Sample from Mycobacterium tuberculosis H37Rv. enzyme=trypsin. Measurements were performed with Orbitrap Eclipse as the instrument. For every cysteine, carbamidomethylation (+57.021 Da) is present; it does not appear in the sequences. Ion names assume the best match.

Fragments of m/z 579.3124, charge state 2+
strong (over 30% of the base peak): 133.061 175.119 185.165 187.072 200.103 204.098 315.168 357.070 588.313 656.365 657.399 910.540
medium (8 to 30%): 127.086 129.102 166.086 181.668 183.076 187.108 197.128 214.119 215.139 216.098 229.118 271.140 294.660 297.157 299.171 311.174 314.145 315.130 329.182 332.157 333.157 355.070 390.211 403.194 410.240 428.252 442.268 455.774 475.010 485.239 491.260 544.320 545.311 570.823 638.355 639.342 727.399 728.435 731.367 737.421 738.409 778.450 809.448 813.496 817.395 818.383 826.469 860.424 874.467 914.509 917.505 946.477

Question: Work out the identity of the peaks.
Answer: y1 at 133.06; y2 at 204.10; y3 at 332.16; y4 at 403.19; b2 at 214.12; b3 at 315.17; b4 at 428.25; b6 at 656.37; b8 at 826.47; y2-NH3 at 187.07; y3-H2O at 314.15; y3-NH3 at 315.13; y5-NH3 at 485.24; b3-H2O at 297.16; b4-H2O at 410.24; b6-H2O at 638.36; b6-NH3 at 639.34; b7-H2O at 737.42; b7-NH3 at 738.41; b8-NH3 at 809.45; internal AQA at 271.14; internal VAQ at 299.17; internal NTL-H2O at 311.17; internal NTL at 329.18; internal NTLL at 442.27

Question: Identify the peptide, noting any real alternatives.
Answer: VNTLLDVAQAN
Conf.: very high, 99%

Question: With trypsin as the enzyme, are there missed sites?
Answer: No missed sites.

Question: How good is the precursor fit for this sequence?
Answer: The expected m/z is 579.3117, making the error +1.2 ppm.

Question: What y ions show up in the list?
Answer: y1, y2, y3 and y4.

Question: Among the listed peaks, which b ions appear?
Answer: b2, b3, b4, b6 and b8.